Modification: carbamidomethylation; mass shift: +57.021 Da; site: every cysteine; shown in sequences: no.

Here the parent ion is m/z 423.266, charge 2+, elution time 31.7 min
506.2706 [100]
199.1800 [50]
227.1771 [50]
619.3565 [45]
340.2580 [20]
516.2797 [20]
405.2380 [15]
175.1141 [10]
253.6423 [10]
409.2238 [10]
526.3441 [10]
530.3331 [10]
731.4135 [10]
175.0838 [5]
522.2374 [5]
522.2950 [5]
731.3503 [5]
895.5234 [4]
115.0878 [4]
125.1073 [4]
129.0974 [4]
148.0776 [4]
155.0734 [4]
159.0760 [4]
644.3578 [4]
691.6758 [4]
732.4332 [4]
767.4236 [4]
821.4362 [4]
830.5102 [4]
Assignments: 409.2238 y3, 506.2706 y4, 253.6423 y4++, 619.3565 y5, 732.4332 y6, 227.1771 b2, 340.2580 b3, 199.1800 a2
Proposed peptides:
- LLLPSFR	90%
Mods: none | Molecular formula: C41H68N10O9 | Bond coverage: 4 of 6 | Organism: Cicer arietinum | Precursor neutral mass: 844.517 Da

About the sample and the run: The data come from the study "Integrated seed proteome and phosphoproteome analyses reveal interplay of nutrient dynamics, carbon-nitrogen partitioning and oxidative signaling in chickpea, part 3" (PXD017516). Species sampled: Cicer arietinum. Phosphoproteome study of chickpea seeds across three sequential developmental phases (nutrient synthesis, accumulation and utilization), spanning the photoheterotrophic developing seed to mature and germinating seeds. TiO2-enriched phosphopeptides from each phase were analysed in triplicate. Digestion was done with trypsin. For these measurements the instrument was TripleTOF 6600.